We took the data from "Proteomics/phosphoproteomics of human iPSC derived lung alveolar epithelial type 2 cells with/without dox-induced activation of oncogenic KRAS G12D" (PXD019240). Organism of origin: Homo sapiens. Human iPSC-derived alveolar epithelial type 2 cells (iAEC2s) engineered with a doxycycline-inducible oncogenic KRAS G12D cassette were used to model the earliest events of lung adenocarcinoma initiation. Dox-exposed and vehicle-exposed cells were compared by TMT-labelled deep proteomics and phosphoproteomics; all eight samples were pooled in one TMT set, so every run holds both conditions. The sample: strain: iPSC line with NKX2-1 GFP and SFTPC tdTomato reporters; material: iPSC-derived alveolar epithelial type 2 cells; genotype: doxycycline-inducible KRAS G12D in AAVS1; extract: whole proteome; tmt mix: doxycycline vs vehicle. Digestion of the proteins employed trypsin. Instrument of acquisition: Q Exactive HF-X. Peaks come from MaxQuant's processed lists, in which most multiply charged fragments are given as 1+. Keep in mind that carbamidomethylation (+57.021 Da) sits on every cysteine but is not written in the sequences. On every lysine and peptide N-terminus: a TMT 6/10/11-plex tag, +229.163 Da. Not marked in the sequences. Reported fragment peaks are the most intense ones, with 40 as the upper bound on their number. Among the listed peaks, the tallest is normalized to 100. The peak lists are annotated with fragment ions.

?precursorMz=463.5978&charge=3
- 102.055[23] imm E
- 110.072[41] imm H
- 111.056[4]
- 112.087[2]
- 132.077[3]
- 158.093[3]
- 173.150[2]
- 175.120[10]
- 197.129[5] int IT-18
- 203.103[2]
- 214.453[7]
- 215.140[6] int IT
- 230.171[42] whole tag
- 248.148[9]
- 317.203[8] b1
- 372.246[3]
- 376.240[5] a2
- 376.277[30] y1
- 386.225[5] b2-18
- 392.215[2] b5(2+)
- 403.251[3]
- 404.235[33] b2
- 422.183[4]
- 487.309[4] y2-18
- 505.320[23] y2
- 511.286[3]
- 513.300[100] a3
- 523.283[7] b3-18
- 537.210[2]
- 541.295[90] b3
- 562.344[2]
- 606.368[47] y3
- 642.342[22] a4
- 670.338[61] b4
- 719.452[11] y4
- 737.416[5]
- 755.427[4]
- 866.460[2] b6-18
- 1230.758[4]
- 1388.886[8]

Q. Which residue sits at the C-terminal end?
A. That is lysine (K).

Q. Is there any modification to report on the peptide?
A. Nope.

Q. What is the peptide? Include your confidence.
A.
1. SSHEITEK	confident

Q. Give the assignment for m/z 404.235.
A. m/z 404.235 is assigned as b2, that is, the first 2 residues (SS), charge 1+.

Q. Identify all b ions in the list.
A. b1, b2, b3, b4 and b5.

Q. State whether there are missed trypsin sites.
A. No, none.